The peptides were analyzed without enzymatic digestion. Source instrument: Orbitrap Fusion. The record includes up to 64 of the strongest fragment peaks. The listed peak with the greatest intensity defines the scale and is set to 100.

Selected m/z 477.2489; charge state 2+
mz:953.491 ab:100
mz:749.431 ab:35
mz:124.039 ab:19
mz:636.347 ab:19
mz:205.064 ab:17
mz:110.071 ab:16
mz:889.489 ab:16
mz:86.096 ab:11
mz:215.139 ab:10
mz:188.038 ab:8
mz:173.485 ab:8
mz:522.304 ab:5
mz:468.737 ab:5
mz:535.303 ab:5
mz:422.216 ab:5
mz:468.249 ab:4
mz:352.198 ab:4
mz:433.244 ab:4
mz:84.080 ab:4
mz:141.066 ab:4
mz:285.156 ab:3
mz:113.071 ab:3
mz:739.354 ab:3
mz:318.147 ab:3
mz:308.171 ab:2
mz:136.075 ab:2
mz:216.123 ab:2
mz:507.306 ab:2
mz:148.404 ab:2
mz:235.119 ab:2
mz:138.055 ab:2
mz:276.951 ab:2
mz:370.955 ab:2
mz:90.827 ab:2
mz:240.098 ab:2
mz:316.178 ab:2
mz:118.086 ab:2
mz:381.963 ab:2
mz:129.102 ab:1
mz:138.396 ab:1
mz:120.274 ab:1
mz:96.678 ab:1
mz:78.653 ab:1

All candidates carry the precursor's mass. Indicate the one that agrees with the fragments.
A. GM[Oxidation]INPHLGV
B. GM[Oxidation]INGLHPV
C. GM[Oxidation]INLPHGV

(B)
Matched b and y ions stand at 6 for A, 9 for B and 6 for C.

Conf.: secure
Annotated peaks: 953.491 = precursor; 749.431 = y7; 636.347 = y6; 205.064 = b2; 110.071 = imm H; 86.096 = imm L/I; 215.139 = y2; 522.304 = y5; 468.737 = precursor-NH3^2+; 422.216 = internal NGLH; 352.198 = y3; 141.066 = b2-CH4SO; 285.156 = internal ING; 739.354 = b7; 318.147 = b3; 308.171 = internal GLH; 118.086 = y1